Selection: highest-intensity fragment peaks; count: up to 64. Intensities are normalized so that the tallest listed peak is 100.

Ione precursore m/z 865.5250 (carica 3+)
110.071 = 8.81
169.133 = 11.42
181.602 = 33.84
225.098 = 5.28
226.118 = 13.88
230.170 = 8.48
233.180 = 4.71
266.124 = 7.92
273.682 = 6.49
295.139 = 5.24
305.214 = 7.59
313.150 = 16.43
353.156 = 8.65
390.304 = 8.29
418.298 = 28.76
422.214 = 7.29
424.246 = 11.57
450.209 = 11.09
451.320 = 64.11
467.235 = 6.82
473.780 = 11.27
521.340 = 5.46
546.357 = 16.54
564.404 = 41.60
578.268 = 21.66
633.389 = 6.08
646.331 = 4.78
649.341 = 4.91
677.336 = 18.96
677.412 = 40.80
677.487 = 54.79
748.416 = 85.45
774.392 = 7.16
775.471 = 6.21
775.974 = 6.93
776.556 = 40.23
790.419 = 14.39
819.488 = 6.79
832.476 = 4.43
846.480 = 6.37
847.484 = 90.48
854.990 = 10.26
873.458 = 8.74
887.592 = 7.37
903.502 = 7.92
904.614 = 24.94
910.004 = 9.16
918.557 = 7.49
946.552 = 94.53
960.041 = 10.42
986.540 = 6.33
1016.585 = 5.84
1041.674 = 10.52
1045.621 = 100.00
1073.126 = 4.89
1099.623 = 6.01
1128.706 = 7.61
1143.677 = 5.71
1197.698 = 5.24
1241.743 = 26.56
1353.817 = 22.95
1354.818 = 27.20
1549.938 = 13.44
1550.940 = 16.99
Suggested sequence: [TMTpro]-LQSDVVVPVPQSHQVLIK[TMTpro] - 99%
Mods: a TMTpro tag on the N-terminus and a TMTpro tag on K18
Explained intensity: 83%
Backbone bonds with an ion: 15 of 17
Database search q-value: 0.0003
From protein: Quinone oxidoreductase (Cryz, P47199)
Species: Mus musculus
Neutral mass: 2593.553 Da
Order not fixed by the main ion series: P8-V9, P10-Q11
Fragment matches: 451.320: y1 | 564.404: y2 | 677.487: y3 | 776.556: y4 | 904.614: y5 | 1041.674: y6 | 521.340: y6^2 | 1128.706: y7 | 1353.817: y9 | 677.412: y9^2 | 1549.938: y11 | 775.471: y11^2 | 418.298: b1 | 546.357: b2 | 633.389: b3 | 748.416: b4 | 847.484: b5 | 946.552: b6 | 1045.621: b7 | 1241.743: b9 | 910.004: b14^2 | 887.592: y5-NH3 | 1016.585: y16-NH3^2 | 390.304: a1 | 819.488: a5 | 918.557: a6 | 225.098: SH internal | 226.118: PQ internal | 266.124: HQ internal | 295.139: PQS-H2O internal | 313.150: PQS internal | 353.156: QSH internal | 450.209: PQSH internal | 578.268: PQSHQ internal | 646.331: PVPQSH internal | 677.336: PQSHQV internal | 110.071: imm(H) | 305.214: tag ion | 775.974: y11^2 M+1 | 1354.818: y9 M+1 | 1550.940: y11 M+1

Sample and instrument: The origin of the sample is Mus musculus. Experimental condition: multiplex: pooled TMTpro-16plex channels of mixed experimental conditions. Proteins were subjected to digestion with trypsin. Spectra were acquired by HCD fragmentation; the instrument was Orbitrap Eclipse.